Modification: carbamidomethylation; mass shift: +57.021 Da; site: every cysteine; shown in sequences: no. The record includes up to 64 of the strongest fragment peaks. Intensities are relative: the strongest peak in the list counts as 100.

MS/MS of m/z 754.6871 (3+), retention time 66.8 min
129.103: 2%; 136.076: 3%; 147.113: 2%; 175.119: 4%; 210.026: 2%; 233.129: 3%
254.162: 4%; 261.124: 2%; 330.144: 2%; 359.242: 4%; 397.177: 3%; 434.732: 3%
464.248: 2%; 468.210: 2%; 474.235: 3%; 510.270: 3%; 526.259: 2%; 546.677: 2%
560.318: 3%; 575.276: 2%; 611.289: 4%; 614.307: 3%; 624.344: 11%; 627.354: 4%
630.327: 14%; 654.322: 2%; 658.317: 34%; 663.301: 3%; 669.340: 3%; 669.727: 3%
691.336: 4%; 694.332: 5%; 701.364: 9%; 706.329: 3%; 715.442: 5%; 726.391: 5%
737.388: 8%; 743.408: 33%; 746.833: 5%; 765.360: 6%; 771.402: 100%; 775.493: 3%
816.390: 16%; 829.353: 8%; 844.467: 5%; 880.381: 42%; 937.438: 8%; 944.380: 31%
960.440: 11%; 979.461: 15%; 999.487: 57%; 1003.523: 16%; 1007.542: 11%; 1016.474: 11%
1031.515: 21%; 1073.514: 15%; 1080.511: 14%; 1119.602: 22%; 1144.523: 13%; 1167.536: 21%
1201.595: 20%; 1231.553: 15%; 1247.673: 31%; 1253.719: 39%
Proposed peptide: RDETGVLPYSTVDAM(ox)M(ox)TTSR
Certainty: high
Error: +4.0 ppm
Bond coverage: 9 of 19
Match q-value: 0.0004
Source protein: Cytochrome p450 superfamily protein (BN1205_100900, A0A125YN28)
Location: 260-279
Organism: Toxoplasma gondii
Ion assignments: y1 175.119, y4 464.248, y5 611.289, y7 829.353, y8 944.380, y11 1231.553, b6 658.317, b7 771.402, b8++ 434.732, b9 1031.515, y7-CH4SO 765.360, y8-CH4SO 880.381, y9-CH4SO 979.461, y11-CH4SO 1167.536, b11-H2O 1201.595, a6 630.327, a7 743.408, a9 1003.523, int. PYSTVD 663.301, Y immonium 136.076

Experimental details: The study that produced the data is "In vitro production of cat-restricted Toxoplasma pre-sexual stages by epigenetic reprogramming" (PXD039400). Organisms in this study: Homo sapiens and Toxoplasma gondii RH. Sample details: strain: RH AP2XII-1 mAID / AP2XI-2 mAID; material: infected human foreskin fibroblast cells; genotype: AP2XII-1 and AP2XI-2 conditional double knockdown (auxin-inducible degron); treatment: indole-3-acetic acid (AP2 depletion); time: 48 h; medium: DMEM with 10% fetal bovine serum. Enzyme: trypsin. Note that the instrument was Q Exactive HF.